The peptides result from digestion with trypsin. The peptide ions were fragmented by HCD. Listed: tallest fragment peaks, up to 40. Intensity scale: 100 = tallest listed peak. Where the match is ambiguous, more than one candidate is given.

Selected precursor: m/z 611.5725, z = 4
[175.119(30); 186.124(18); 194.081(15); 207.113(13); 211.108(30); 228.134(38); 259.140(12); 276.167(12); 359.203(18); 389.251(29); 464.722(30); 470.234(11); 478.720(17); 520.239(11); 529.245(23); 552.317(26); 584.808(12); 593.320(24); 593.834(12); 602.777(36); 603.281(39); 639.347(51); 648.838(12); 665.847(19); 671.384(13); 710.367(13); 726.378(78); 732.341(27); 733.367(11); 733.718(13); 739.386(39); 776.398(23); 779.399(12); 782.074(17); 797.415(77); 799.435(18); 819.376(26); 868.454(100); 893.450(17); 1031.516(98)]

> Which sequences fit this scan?
1) VQTTRPSKQSNGKYAASSYLTR (prob. 99%)

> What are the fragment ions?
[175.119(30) y1; 186.124(18) y3-H2O++; 194.081(15) n/a; 207.113(13) n/a; 211.108(30) b2-NH3; 228.134(38) b2; 259.140(12) y2-NH3; 276.167(12) y2; 359.203(18) int. TTR; 389.251(29) y3; 464.722(30) n/a; 470.234(11) n/a; 478.720(17) n/a; 520.239(11) n/a; 529.245(23) n/a; 552.317(26) y4; 584.808(12) n/a; 593.320(24) n/a; 593.834(12) n/a; 602.777(36) n/a; 603.281(39) n/a; 639.347(51) y5; 648.838(12) n/a; 665.847(19) y12++; 671.384(13) n/a; 710.367(13) n/a; 726.378(78) y6; 732.341(27) n/a; 733.367(11) n/a; 733.718(13) n/a; 739.386(39) y20+++; 776.398(23) n/a; 779.399(12) y7-H2O; 782.074(17) y21+++; 797.415(77) y7; 799.435(18) n/a; 819.376(26) n/a; 868.454(100) y8; 893.450(17) n/a; 1031.516(98) y9]

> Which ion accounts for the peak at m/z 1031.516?
The peak at m/z 1031.516 is y9: the last 9 residues (YAASSYLTR), charge 1+.